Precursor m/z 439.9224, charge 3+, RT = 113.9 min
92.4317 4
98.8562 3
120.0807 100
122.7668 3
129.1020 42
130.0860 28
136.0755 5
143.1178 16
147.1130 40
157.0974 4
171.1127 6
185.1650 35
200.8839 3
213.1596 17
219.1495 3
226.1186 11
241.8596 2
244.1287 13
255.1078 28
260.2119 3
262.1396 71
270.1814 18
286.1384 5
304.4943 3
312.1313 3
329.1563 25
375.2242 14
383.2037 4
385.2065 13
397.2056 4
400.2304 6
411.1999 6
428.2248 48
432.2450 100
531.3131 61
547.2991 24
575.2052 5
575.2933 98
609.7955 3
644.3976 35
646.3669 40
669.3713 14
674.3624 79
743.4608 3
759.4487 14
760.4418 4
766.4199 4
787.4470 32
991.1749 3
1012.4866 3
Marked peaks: y1 = 147.1130, y2 = 262.1396, y3 = 375.2242, y4 = 432.2450, y5 = 531.3131, y6 = 644.3976, y7 = 743.4608, b2 = 329.1563, b3 = 428.2248, b4 = 575.2933, b5 = 674.3624, b6 = 787.4470, y1-H2O = 129.1020, y1-NH3 = 130.0860, y2-H2O = 244.1287, b2-NH3 = 312.1313, b3-NH3 = 411.1999, a3 = 400.2304, a4 = 547.2991, a5 = 646.3669, a6 = 759.4487, GL-CO internal = 143.1178, VG internal = 157.0974, GL internal = 171.1127, VL-CO internal = 185.1650, VL internal = 213.1596, LVG internal = 270.1814, GLD internal = 286.1384, VGLD internal = 385.2065, immonium F = 120.0807
Best candidate: [+57.0215]-DRVFVLVGLDK (prob. 70%); alternatively anything else (prob. 30%)
Observed mass: 1316.745 Da

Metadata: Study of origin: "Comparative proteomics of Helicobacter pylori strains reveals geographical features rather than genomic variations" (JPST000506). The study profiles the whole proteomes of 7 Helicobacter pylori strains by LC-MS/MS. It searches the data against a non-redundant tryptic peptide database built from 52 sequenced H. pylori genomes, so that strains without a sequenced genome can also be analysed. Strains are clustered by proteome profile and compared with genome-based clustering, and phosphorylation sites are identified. Sample conditions: organism: Helicobacter pylori. The peptides result from digestion with trypsin.